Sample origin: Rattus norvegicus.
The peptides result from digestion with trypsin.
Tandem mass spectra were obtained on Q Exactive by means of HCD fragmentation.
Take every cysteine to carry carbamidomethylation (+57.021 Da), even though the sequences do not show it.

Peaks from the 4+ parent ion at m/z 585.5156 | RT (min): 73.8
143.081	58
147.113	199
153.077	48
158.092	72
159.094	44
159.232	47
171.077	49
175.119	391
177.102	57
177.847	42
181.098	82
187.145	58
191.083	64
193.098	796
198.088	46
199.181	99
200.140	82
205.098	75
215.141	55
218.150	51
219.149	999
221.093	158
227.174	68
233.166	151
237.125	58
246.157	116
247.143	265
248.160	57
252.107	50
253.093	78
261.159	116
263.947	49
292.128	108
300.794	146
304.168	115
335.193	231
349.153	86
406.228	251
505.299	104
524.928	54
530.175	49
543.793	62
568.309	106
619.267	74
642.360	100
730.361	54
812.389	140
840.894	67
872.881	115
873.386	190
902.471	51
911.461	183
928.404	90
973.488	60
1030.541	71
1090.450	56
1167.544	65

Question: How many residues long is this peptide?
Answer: Number of residues: 20.

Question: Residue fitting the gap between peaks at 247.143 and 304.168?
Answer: Peak-to-peak difference 57.025; matches glycine (G), residue mass 57.021.

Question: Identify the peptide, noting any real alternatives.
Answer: VFGYQSMDEDHQM[Oxidation]LHVASTK
Match probability: 0.98
Other candidates: none in contention

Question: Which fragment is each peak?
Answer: 147.113 = y1; 248.160 = y2; 335.193 = y3; 406.228 = y4; 505.299 = y5; 642.360 = y6; 902.471 = y8; 1030.541 = y9; 872.881 = y15++; 247.143 = b2; 304.168 = b3; 928.404 = b8; 159.094 = y3-H2O++; 219.149 = a2; 349.153 = int. GYQ; 873.386 = y15++ 13C

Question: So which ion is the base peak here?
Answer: The ion at m/z 219.149 is a2, corresponding to the first 2 residues (VF), charge 1+, minus CO.